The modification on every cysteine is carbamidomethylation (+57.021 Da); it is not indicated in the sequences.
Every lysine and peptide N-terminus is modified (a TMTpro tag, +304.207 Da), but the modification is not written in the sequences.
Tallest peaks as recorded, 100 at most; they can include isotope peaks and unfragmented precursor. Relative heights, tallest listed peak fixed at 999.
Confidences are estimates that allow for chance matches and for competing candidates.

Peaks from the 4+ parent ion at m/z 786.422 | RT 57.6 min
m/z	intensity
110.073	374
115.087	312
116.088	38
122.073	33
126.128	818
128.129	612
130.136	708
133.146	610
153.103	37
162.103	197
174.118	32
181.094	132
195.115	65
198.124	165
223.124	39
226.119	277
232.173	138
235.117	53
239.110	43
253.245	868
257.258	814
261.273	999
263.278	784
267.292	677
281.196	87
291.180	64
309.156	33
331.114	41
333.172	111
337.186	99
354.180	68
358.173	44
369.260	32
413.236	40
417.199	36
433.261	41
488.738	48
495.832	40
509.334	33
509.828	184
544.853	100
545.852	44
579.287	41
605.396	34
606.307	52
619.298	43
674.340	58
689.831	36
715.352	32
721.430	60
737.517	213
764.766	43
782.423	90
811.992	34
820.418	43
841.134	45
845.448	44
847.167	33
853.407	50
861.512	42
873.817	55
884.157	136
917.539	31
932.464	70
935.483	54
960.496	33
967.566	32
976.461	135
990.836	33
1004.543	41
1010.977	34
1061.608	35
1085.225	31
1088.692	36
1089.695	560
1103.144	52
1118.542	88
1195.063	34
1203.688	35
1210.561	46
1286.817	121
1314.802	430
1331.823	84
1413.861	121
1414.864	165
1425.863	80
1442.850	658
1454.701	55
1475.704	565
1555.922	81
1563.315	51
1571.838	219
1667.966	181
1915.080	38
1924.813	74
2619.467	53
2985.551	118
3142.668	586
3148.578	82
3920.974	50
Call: KPPSAPQQPQPPAPHPQQQHPQN (confidence 85%) / something else (confidence 15%)
Mods: only the fixed ones | Calculated monoisotopic mass: 3141.6717 Da | Matched intensity: 45% | Bonds covered: 10 of 22 | Organism: Cricetulus griseus | Neutral mass: 3141.659 Da | Peptide ends: one end was not made by the enzyme | Order taken from the database: P2-S4, P6-Q7, P9-Q10, P12-A13, P14-H15, P16-H20, P21-N23
Annotated peaks:
- reporter ion, 126.13
- reporter ion, 130.14
- b8, 1442.85
- reporter ion, 128.13
- reporter ion, 133.15
- precursor, 3142.67
- y13, 1475.70
- b5, 1089.70
- b7, 1314.80
- Imm-H, 110.07
- precursor++, 1571.84
- b1, 737.52
- b4++, 509.83
- b10, 1667.97
- a8, 1414.86
- y8, 976.46
- b8-NH3, 1425.86
- y8++, 488.74
- y10, 1210.56
- y3, 358.17
- internal PQQPQ, 579.29
- b13-H2O, 1915.08
- y12++, 689.83
- y22-NH3++, 1195.06
- b1++, 369.26

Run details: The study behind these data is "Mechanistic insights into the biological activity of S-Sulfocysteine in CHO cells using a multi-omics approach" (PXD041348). Species of origin: Cricetulus griseus. Proteolysis was carried out with trypsin. Recorded on timsTOF Pro.